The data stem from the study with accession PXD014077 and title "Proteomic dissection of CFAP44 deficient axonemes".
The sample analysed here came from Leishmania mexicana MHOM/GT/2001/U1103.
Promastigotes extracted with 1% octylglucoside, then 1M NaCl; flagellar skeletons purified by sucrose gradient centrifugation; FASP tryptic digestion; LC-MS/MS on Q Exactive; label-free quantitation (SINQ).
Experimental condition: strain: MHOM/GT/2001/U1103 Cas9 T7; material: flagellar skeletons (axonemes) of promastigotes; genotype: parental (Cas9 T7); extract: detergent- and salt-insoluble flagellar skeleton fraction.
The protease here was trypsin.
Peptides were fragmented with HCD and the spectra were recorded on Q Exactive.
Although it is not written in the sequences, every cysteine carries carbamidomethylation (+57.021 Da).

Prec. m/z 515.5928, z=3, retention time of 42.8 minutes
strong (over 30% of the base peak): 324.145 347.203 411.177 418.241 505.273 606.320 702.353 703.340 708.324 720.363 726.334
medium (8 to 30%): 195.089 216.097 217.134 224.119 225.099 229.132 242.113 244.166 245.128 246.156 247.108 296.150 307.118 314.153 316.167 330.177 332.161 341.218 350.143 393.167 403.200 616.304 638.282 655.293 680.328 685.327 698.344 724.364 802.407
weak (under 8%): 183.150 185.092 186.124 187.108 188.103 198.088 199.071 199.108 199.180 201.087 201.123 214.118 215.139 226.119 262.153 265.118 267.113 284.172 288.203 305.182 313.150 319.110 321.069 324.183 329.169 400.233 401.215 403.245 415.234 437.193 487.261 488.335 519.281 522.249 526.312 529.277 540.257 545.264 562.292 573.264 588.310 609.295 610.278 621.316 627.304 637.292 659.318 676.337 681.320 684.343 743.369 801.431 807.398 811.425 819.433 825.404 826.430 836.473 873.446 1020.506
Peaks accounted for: 246.156 y2 +AR | 347.203 y3 +T | 418.241 y4 +A | 505.273 y5 +S | 606.320 y6 +T | 720.363 y7 +N | 819.433 y8 +V | 324.145 b2 +WH | 411.177 b3 +S | 655.293 b5 +PF | 726.334 b6 +A | 825.404 b7 +V | 229.132 y2-NH3 | 330.177 y3-NH3 | 400.233 y4-H2O | 401.215 y4-NH3 | 487.261 y5-H2O | 588.310 y6-H2O | 702.353 y7-H2O | 703.340 y7-NH3 | 802.407 y8-NH3 | 873.446 y9-NH3 | 1020.506 y10-NH3 | 393.167 b3-H2O | 637.292 b5-H2O | 708.324 b6-H2O | 807.398 b7-H2O | 296.150 a2 | 627.304 a5 | 698.344 a6 | 185.092 internal SP | 186.124 internal VN-CO | 188.103 internal NT-CO | 198.088 internal NT-H2O | 214.118 internal VN | 216.097 internal NT | 217.134 internal PF-CO | 225.099 internal HS | 245.128 internal PF | 316.167 internal PFA | 332.161 internal SPF | 403.200 internal SPFA | 415.234 internal PFAV | 529.277 internal PFAVN
Best candidate: WHSPFAVNTSATAR
Assignment confidence: 99%
Modifications: none | Calculated mass: 1543.7532 Da | Error: +2.2 ppm | Bond coverage: 10 of 13 | From protein: Uncharacterized protein (LMXM_05_0260, E9AKD1) | Residues: 34-47 | Order not fixed by the main ion series: W1-H2, P4-F5, A13-R14